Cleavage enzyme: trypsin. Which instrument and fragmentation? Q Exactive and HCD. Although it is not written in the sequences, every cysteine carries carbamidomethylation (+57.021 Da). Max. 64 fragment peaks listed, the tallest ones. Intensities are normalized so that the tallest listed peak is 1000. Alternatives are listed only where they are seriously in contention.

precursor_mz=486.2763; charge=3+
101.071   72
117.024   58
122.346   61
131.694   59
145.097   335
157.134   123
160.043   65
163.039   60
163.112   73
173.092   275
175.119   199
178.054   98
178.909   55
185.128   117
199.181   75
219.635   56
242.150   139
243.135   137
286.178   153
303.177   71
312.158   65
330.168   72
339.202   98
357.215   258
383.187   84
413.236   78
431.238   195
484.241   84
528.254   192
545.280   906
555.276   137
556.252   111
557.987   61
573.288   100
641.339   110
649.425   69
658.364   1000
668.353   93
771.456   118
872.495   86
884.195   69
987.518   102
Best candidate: TALAIDTIINQQR (very high)
PTMs: none | Elemental formula: C62H109N19O21 | Calculated mass: 1455.8045 Da | Error: +1.7 ppm | Intensity explained: 73% | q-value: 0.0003 | Precursor neutral mass: 1455.807 Da
Fragment matches:
- y5, 658.364
- y4, 545.280
- a2, 145.097
- b2, 173.092
- b4, 357.215
- y1, 175.119
- y3, 431.238
- y4-NH3, 528.254
- b3, 286.178
- internal AL-CO, 157.134
- y6, 771.456
- internal AL, 185.128
- y5-NH3, 641.339
- y8, 987.518
- b4-H2O, 339.202
- b7-H2O, 668.353
- y7, 872.495
- Imm-Q, 101.071
- internal IDT, 330.168
- y2, 303.177
- internal IDT-H2O, 312.158